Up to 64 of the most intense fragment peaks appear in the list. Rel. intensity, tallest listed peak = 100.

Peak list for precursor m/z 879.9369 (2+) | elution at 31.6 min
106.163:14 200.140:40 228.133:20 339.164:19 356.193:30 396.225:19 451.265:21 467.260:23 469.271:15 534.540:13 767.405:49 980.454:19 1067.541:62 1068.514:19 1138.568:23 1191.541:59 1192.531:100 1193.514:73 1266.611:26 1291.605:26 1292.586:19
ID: QINIVPDFAEAEAEGR
Reliability: 0.60
Not ruled out: anything else (0.40)
Fragment assignments:
106.163 14 n/a
200.140 40 n/a
228.133 20 n/a
339.164 19 b3-17
356.193 30 b3
396.225 19 n/a
451.265 21 b4-18
467.260 23 n/a
469.271 15 b4
534.540 13 n/a
767.405 49 n/a
980.454 19 n/a
1067.541 62 n/a
1068.514 19 n/a
1138.568 23 n/a
1191.541 59 y11
1192.531 100 n/a
1193.514 73 n/a
1266.611 26 n/a
1291.605 26 n/a
1292.586 19 n/a

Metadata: The sample was taken from Eubacterium maltosivorans. Eubacterium maltosivorans, a human gut bacterium, was grown on different quaternary amines (carnitine, choline, betaine) and a further condition to identify proteins such as trimethylamine methyltransferases and bacterial microcompartment proteins involved in their degradation. Each condition was done in two biological replicates and analysed by shotgun proteomics. Experimental condition: material: cells; medium: basal medium with 2.5 g/L peptone and 2.5 g/L yeast extract; time: late exponential phase. Cleavage enzyme: trypsin. Fragment spectra were generated by HCD and measured on Orbitrap Exploris 480.